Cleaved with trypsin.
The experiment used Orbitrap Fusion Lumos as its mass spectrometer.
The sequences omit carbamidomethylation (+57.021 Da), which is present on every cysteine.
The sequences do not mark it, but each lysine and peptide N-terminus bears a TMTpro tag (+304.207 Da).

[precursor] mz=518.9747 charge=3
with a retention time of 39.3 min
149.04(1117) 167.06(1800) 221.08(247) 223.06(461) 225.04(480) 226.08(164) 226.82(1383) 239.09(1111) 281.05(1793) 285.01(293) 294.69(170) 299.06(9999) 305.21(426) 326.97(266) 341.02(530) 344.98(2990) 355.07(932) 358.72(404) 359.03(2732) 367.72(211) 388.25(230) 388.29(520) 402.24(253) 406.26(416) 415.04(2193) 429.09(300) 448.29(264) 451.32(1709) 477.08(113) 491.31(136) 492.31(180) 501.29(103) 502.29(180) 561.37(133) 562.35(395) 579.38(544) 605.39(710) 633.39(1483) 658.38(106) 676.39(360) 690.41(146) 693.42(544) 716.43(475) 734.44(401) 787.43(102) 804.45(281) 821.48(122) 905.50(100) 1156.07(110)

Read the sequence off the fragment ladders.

Charge 3+ and m/z 518.9747 put the neutral mass of the precursor at 1553.902 Da.

Beginning at water plus a proton (19.018), read the y ions from the C-terminus:
y1 451.32: +432.30 = K(+304.21)
y2 579.38: +128.06 = Q
y3 693.42: +114.04 = N
y4 821.48: +128.06 = Q
Gap from the last y ion to MH+: 733.43 = an unassigned stretch

From a start of one proton (1.007), the b ions read from the N-terminal end:
b1 406.26: +405.25 = T with the terminal +304.21
b3 633.39: +227.13 = a gap, perhaps A + R, or L/I + N, or Q + V
b4 734.44: +101.05 = T

Together the steps give T{227.13}TQNQK, with each open stretch written as its mass.

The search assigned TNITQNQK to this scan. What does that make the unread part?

- NI: calculated 227.127, observed 227.13
Calculated mass 1553.902 Da; observed 1553.902 Da.

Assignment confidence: confident
Fragment matches: 305.21 = whole tag, 406.26 = b1, 451.32 = y1, 492.31 = a2, 502.29 = b2-H2O, 561.37 = y2-H2O, 562.35 = y2-NH3, 579.38 = y2, 605.39 = a3, 633.39 = b3, 676.39 = y3-NH3, 693.42 = y3, 716.43 = b4-H2O, 734.44 = b4, 804.45 = y4-NH3, 821.48 = y4, 905.50 = y5-NH3